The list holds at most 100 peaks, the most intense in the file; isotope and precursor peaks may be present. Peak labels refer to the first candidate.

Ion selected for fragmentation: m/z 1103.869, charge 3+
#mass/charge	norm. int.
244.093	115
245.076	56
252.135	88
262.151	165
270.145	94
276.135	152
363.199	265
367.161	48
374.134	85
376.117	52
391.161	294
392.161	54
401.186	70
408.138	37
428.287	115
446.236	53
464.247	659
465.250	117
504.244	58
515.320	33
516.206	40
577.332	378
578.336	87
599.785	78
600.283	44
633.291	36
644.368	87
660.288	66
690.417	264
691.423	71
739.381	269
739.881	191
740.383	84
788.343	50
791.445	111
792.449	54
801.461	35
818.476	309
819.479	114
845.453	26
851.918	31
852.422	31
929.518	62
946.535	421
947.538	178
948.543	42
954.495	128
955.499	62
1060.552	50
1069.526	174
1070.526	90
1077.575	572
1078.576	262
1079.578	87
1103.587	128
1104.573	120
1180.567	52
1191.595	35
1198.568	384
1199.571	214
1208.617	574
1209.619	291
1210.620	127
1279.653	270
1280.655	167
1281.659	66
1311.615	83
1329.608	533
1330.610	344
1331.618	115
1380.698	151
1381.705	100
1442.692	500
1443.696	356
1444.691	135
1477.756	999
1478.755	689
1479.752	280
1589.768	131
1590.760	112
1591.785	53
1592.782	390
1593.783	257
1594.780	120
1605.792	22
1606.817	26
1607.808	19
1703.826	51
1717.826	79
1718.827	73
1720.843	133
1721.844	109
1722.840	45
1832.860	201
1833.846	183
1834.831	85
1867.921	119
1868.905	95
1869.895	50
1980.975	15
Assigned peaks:
262.151 y2 +SR
363.199 y3 +T
464.247 y4 +T
577.332 y5 +L
690.417 y6 +L
818.476 y7 +Q
946.535 y8 +Q
1077.575 y9 +M
1208.617 y10 +M
1279.653 y11 +A
1380.698 y12 +T
1477.756 y13 +P
739.381 y13(2+)
1592.782 y14 +D
1720.843 y15 +Q
1867.921 y16 +F
428.287 b4
515.320 b5 +S
644.368 b6 +E
954.495 b8 +FY
1069.526 b9 +D
1198.568 b10 +E
599.785 b10(2+)
1329.608 b11 +M
1442.692 b12 +I
1589.768 b13 +F
1717.826 b14 +Q
1832.860 b15 +D
446.236 y4-H2O
1060.552 y9-NH3
1191.595 y10-NH3
1703.826 y15-NH3
851.918 y15-H2O(2+)
244.093 internal-QD
245.076 internal-DE
252.135 internal-PTA-H2O
270.145 internal-PTA
276.135 internal-FQ
376.117 internal-DEM
391.161 internal-FQD
401.186 internal-PTAM
504.244 internal-IFQD
660.288 internal-PTAMMQ
392.161 internal-FQD+i
465.250 y4+i
578.336 y5+i
600.283 b10(2+)+i
691.423 y6+i
739.881 y13(2+)+i
740.383 y13(2+)+2i
819.479 y7+i
852.422 y15-H2O(2+)+i
947.538 y8+i
948.543 y8+2i
955.499 b8+i
1070.526 b9+i
1078.576 y9+i
1079.578 y9+2i
1199.571 b10+i
1209.619 y10+i
1210.620 y10+2i
1280.655 y11+i
1281.659 y11+2i
1330.610 b11+i
1331.618 b11+2i
1381.705 y12+i
1443.696 b12+i
1444.691 b12+2i
1478.755 y13+i
1479.752 y13+2i
1590.760 b13+i
1593.783 y14+i
1594.780 y14+2i
1718.827 b14+i
1721.844 y15+i
1722.840 y15+2i
Possible peptides:
#1 KTVVSEFYDEMIFQDPTAMMQQLLTTSR [0.99]
Protein: YEATS domain-containing protein 4 (Yeats4, Q9CR11) | Taxon: Mus musculus | Measured neutral mass: 3308.585 Da

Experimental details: The sample derives from Mus musculus. Conditions of this sample: material: nuclear extract; extract: GFP-trap immunoprecipitate. The digesting enzyme was trypsin. Peptides were fragmented with HCD and the spectra were recorded on Q Exactive HF-X.